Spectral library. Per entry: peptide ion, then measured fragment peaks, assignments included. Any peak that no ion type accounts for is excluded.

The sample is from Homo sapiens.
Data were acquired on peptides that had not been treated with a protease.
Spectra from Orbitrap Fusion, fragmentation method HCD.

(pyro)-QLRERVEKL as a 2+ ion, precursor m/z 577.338
84.044;13 a1+
84.080;71 K-NH3 immonium
86.096;39 L/I immonium
102.055;18 E immonium
112.087;11 R-NH3 immonium
132.101;8 y1+
197.128;38 a2+
225.123;13 b2+
240.134;30 int EK-H2O
243.170;8 y2-NH3+
258.144;8 int EK
260.196;18 y2+
333.688;25 b5++
364.198;12 b3-NH3+
381.224;20 b3+
447.743;38 b7++
482.270;14 a4+
510.267;20 b4+
511.791;100 b8++
568.334;18 prec-H2O++
568.826;91 prec-NH3++
644.410;12 y5+
649.342;64 b5-NH3+
748.410;31 b6-NH3+
773.451;9 y6+
877.453;67 b7-NH3+
894.480;18 b7+
1005.546;9 b8-NH3+
Probability: 99%

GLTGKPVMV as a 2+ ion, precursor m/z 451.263
84.081;24 K-NH3 immonium
86.096;73 L/I immonium
104.053;40 M immonium
118.086;50 y1+
143.118;100 a2+
169.134;21 int PV-CO
171.113;34 b2+
186.124;12 int GK
197.129;23 int PV
226.155;4 int KP
249.127;24 y2+
254.150;3 b3-H2O+
272.161;10 b3+
283.177;3 int GKP
287.171;7 y5++
311.172;4 b4-H2O+
325.223;3 int KPV
328.169;10 int PVM
366.210;15 y7++
382.245;3 int GKPV
383.718;7 b8-H2O++
392.723;5 b8++
439.267;4 b5-H2O+
442.257;95 prec-H2O++
445.248;18 y4+
456.264;3 int KPVM
457.276;4 b5+
573.343;4 y5+
630.364;18 y6+
635.388;9 b7-H2O+
653.398;30 b7+
731.411;65 y7+
766.427;10 b8-H2O+
784.438;43 b8+
Probability: 99%

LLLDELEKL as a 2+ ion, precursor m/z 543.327
84.044;4 E-H2O immonium
84.081;15 K-NH3 immonium
86.096;100 L/I immonium
102.055;3 E immonium
132.102;7 y1+
199.180;55 a2+
201.123;5 int LD-CO
215.139;3 int EL-CO
217.082;2 int DE-CO
227.175;35 b2+
229.118;11 int LD
240.134;13 int EK-H2O
243.134;5 int EL
245.077;10 int DE
258.145;3 int EK
260.197;15 y2+
340.150;2 int LDE-H2O
340.259;3 b3+
342.202;2 int LLD
358.161;17 int LDE
371.229;4 y3-H2O+
389.240;5 y3+
430.241;2 y7++
455.287;2 b4+
471.245;6 int LLDE
477.779;5 b8++
487.204;4 int DELE
502.324;4 y4+
534.322;2 prec-H2O++
584.330;2 b5+
613.355;3 y5-H2O+
631.366;5 y5+
728.383;3 y6-H2O+
746.392;19 y6+
826.453;6 b7+
841.465;4 y7-H2O+
859.476;71 y7+
954.548;6 b8+
972.560;11 y8+
Probability: 99%